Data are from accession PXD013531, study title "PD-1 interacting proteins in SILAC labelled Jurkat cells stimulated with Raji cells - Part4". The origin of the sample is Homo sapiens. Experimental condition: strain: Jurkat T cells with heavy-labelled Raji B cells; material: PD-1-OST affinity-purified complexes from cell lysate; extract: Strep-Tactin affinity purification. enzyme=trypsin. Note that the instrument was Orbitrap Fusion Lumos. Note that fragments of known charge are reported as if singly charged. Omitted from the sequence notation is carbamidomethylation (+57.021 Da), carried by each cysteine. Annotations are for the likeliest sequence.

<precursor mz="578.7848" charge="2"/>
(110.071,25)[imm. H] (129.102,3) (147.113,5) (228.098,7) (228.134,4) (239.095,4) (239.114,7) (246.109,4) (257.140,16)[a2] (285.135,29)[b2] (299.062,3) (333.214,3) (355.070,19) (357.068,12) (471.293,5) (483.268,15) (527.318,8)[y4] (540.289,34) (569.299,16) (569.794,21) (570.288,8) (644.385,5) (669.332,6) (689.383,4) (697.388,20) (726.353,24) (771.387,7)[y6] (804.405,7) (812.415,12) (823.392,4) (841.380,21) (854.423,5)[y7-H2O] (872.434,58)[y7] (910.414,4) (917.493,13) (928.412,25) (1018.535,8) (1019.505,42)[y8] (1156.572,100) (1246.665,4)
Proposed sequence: HFTEDIQTR(+10.01), probability 0.99
Mods: a heavy SILAC label on R9
Calculated mass: 1155.5548 Da
Precursor error: +0.2 ppm
Share of listed intensity explained: 31%
Bond coverage: 4 of 8
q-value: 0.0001
Precursor neutral mass: 1155.555 Da
Order taken from the database: E4-D5, I6-R9